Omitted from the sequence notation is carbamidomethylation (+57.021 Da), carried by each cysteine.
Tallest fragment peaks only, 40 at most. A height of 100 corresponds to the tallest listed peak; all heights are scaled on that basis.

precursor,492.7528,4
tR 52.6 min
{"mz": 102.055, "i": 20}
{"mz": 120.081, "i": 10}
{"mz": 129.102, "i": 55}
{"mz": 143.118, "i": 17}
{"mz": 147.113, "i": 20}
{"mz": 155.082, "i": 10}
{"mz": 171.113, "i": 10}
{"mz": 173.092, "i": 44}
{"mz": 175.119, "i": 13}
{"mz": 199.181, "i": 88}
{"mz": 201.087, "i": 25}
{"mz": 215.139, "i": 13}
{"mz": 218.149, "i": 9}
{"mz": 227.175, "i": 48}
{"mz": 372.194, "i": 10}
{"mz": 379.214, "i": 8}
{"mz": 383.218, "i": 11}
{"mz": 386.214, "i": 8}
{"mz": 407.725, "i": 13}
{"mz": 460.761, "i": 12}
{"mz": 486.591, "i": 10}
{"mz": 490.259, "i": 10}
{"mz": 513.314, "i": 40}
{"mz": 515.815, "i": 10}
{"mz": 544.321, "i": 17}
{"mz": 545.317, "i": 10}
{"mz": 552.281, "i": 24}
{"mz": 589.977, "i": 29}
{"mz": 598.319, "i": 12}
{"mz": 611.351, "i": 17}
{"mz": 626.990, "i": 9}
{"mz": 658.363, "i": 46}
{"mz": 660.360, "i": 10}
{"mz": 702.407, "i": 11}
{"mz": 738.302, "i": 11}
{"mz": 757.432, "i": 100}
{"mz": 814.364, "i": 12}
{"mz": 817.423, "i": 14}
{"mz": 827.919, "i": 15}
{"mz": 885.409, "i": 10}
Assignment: AEIGEHDADISKEEILAK
P(correct): 0.90
Monoisotopic mass: 1966.9848 Da
Bonds covered: 7 of 17
Protein match: Phosphoribosylaminoimidazole-succinocarboxamide synthase (purC, A0A139LFQ4)
Protein positions: 161-178
Species: Bacteroides intestinalis
Observed mass: 1966.982 Da
Order taken from the database: A1-E2, G4-E5, H6-D9, I10-K12, E13-L16
Fragment ions: 102.055 (Imm-E); 129.102 (y1-H2O); 147.113 (y1); 173.092 (a2); 201.087 (b2); 218.149 (y2); 490.259 (y13+++); 515.815 (y9++); 552.281 (y15+++); 589.977 (y16+++); 702.407 (y6); 827.919 (y15++)

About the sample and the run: Proteins were cut into peptides with trypsin. The measurements used Orbitrap Exploris 480 as the mass spectrometer and HCD for fragmentation.